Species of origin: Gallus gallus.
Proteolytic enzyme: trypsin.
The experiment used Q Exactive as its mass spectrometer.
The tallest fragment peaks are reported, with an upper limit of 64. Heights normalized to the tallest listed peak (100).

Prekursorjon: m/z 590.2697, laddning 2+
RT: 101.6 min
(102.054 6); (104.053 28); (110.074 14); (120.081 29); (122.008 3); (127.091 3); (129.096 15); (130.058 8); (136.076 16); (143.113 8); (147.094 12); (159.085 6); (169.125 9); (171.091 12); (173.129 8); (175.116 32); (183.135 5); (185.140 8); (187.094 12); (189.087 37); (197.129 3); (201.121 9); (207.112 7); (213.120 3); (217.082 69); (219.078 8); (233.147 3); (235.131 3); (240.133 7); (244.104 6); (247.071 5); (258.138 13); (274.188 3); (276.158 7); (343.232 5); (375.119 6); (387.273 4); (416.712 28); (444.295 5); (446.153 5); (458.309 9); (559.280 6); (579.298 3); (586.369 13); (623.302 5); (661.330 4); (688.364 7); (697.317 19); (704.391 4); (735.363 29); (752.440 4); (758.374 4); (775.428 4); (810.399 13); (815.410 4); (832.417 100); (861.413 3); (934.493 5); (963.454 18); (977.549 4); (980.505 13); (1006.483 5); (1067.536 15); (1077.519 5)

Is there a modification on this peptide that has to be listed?
Yes. Reportable: methylthio (MMTS) blocking on C5.

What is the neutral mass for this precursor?
The calculation (m/z − 1.00728) × 2 returns 1178.525 Da.

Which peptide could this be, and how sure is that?
SEMPC(mmts)QALVR
Confidence: 99%

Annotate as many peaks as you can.
imm(E) at 102.054 | imm(M) at 104.053 | a2 at 189.087 | b2 at 217.082 | y2 at 274.188 | y3 at 387.273 | y7^2 at 416.712 | PC(mmts)QA internal at 446.153 | y4 at 458.309 | y5 at 586.369 | y6 at 735.363 | y7 at 832.417 | y8 at 963.454
Likely also present: ISGLIYEETR (2+), giving b2 at 201.121 | y5 at 697.317 | y6 at 810.399 | y8 at 980.505 | y9 at 1067.536